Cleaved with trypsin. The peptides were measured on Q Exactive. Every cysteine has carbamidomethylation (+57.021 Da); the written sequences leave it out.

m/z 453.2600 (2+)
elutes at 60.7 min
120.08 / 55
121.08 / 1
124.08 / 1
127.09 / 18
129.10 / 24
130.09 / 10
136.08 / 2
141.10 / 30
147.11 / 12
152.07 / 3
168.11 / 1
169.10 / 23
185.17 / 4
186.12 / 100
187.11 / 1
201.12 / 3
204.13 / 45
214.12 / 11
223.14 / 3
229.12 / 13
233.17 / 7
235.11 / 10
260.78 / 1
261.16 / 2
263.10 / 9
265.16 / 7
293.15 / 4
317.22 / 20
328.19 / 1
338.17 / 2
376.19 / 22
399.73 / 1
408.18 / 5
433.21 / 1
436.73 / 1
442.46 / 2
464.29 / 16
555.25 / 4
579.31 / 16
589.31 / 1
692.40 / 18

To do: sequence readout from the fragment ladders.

The precursor sits at m/z 453.2600 with charge 2+, so the neutral mass is 904.505 Da.

We read the y series from the C-terminus, starting from water plus a proton (19.018):
y1 147.11: +128.09 = K
y2 204.13: +57.02 = G
y3 317.22: +113.09 = L/I
y4 464.29: +147.07 = F
y5 579.31: +115.02 = D
y6 692.40: +113.09 = L/I
The whole peptide (MH+) lies 213.11 above the last y ion, matching a gap consistent with G + R, or N + V

Combined: [213.11]LDFLGK. These steps give only the mass of each gap. L = Leu or Ile.

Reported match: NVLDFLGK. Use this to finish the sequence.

213.11: NV, 213.111 by calculation
Peptide mass: 904.502 Da (calculated).

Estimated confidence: very strong, 99%
Peak annotations: y1-H2O at 129.10, y1-NH3 at 130.09, y1 at 147.11, a2 at 186.12, y2-NH3 at 187.11, int. LD-CO at 201.12, y2 at 204.13, b2 at 214.12, int. LD at 229.12, int. FL-CO at 233.17, int. DF-CO at 235.11, int. FL at 261.16, int. DF at 263.10, y3 at 317.22, int. VLD at 328.19, int. LDF at 376.19, int. DFLG at 433.21, y4 at 464.29, y5 at 579.31, y6 at 692.40